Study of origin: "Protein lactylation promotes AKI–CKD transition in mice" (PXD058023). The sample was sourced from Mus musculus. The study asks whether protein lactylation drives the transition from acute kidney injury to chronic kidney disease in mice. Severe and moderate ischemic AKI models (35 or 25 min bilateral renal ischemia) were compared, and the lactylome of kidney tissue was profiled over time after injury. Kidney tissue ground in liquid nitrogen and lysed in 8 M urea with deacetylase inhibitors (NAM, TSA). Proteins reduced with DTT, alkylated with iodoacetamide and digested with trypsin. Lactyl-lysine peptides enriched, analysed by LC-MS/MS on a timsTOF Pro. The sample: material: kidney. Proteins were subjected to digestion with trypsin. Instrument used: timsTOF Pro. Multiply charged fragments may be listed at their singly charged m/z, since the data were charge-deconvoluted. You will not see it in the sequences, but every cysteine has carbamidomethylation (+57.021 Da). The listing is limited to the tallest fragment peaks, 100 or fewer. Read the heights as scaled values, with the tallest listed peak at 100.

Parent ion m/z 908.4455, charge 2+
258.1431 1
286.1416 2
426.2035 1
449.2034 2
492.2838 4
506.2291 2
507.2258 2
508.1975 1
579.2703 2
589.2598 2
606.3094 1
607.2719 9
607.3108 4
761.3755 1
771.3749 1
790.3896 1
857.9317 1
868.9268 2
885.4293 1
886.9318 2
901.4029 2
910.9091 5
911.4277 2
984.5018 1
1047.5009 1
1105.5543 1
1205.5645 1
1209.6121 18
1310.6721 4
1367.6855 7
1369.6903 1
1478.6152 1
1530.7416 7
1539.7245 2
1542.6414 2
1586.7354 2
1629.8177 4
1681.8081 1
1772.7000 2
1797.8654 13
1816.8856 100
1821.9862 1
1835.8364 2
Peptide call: DAVYGTPQK(+86.04)YDPTFK
Posterior probability: 0.90
Formula: C84H122N18O27
Precursor mass error: +2.1 ppm
Explained intensity: 30%
Bond coverage: 8 of 14
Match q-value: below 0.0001
Neutral mass: 1814.876 Da
Residues the ladder does not order: D1-A2, P7-Q8, K9-Y10, P12-K15
Identified fragments: 1209.6121 -> y9, 607.2719 -> b6, 1530.7416 -> y12, 1367.6855 -> y11, 1310.6721 -> y10, 1629.8177 -> y13, 607.3108 -> y5, 492.2838 -> y4, 286.1416 -> b3, 506.2291 -> b5, 449.2034 -> b4, 589.2598 -> b6-H2O, 258.1431 -> a3, 984.5018 -> y7